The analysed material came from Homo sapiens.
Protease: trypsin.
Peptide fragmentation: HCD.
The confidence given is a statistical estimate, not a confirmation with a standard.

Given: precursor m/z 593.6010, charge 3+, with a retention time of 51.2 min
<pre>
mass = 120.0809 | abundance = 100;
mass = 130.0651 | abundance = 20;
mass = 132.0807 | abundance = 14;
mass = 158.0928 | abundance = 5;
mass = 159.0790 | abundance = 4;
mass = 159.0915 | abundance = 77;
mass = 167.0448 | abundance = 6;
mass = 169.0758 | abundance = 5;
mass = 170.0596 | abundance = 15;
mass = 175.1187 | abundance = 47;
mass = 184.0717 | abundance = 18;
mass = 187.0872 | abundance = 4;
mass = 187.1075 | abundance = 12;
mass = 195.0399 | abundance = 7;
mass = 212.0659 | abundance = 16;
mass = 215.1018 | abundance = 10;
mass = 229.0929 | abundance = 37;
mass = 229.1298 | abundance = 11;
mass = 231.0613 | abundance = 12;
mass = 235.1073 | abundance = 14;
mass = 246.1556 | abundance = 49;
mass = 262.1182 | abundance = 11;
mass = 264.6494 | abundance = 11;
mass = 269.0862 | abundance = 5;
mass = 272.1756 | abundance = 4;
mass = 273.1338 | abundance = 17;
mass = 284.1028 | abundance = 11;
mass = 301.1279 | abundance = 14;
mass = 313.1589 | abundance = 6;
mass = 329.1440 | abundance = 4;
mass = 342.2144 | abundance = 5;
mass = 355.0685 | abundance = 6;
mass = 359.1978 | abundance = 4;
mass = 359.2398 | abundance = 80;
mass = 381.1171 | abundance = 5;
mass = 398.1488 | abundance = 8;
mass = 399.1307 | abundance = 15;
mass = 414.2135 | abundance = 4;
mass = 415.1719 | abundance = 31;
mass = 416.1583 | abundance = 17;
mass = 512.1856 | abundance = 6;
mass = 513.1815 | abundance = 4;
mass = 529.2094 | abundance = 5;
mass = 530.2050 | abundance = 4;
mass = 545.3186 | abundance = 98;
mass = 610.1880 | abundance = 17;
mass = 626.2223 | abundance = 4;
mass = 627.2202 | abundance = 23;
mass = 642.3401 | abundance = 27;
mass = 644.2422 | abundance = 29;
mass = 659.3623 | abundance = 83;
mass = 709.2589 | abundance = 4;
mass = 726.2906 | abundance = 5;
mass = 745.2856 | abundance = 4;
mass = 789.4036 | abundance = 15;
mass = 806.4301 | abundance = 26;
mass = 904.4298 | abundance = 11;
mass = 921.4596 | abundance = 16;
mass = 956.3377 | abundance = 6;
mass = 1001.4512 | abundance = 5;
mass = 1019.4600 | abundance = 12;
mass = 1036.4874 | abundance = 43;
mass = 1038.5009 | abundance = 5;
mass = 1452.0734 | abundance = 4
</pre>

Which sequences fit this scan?
NNWNDVDDFNWLAR 0.99

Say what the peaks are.
120.0809 imm F, 158.0928 y(1)-NH3, 159.0915 imm W, 175.1187 y(1), 187.1075 int. DV-CO, 212.0659 b(2)-NH3, 215.1018 int. DV, 229.0929 b(2), 229.1298 y(2)-NH3, 231.0613 int. DD, 246.1556 y(2), 262.1182 int. FN, 264.6494 y(4)-NH3 2+, 273.1338 int. NW-CO, 301.1279 int. NW, 329.1440 int. NDV, 342.2144 y(3)-NH3, 359.2398 y(3), 398.1488 b(3)-NH3, 414.2135 int. NWL, 415.1719 b(3), 416.1583 int. WND, 512.1856 b(4)-NH3, 529.2094 b(4), 545.3186 y(4), 627.2202 b(5)-NH3, 642.3401 y(5)-NH3, 644.2422 b(5), 659.3623 y(5), 726.2906 b(6)-NH3, 789.4036 y(6)-NH3, 806.4301 y(6), 904.4298 y(7)-NH3, 921.4596 y(7), 956.3377 b(8)-NH3, 1019.4600 y(8)-NH3, 1036.4874 y(8)

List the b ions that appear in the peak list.
b2, b3, b4 and b5.

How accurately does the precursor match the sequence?
The calculated value is m/z 593.6009, and the resulting error is +0.2 ppm.

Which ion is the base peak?
Identity of m/z 120.0809: imm F - the immonium ion of phenylalanine.

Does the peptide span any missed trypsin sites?
There are none.